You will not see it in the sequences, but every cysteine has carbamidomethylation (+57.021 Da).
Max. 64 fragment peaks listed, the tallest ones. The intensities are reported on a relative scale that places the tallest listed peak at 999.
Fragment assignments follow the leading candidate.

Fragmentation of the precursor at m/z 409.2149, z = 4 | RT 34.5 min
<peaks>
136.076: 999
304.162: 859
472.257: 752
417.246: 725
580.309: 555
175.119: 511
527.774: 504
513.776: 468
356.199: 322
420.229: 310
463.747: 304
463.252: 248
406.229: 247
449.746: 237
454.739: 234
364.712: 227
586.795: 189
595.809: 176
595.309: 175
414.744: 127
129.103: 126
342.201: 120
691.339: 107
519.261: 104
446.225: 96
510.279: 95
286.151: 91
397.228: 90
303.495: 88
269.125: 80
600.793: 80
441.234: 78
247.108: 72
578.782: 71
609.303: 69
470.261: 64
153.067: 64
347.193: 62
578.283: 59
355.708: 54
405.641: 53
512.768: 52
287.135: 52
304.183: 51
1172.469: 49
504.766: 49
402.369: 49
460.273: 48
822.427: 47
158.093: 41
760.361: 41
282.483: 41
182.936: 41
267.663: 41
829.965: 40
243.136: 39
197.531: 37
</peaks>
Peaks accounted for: 136.08 is imm. Y, 304.16 is y2, 417.25 is y3, 580.31 is y4, 175.12 is y1, 527.77 is b9++, 356.20 is b6++, 420.23 is b7++, 463.75 is b8++, 454.74 is b8-H2O++, 691.34 is y5-NH3, 519.26 is b9-NH3++, 510.28 is b4-NH3, 286.15 is y2-H2O, 600.79 is b10-NH3++, 609.30 is b10++, 347.19 is b6-H2O++, 287.14 is y2-NH3, 822.43 is b7-NH3, 158.09 is y1-NH3, 243.14 is int(IE)
Potential peptides:
  DRRVPSQSQYIER - 99%
PTMs: none
Molecular formula: C68H112N24O23
Calculated monoisotopic mass: 1632.8332 Da
Cleavages seen: 7 of 12
Species: Trichoplusia ni
Order not fixed by the main ion series: D1-S6

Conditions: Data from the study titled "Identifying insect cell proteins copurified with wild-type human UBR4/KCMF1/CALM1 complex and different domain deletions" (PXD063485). The sample originates from Trichoplusia ni. Conditions of this sample: strain: High Five cells; material: purified recombinant human UBR4/KCMF1/CALM1 complex with copurified insect proteins; extract: HisTrap affinity and size-exclusion purification. Proteolysis: Asp-N. The mass spectrometer used was Orbitrap Exploris 480, with HCD as the fragmentation method.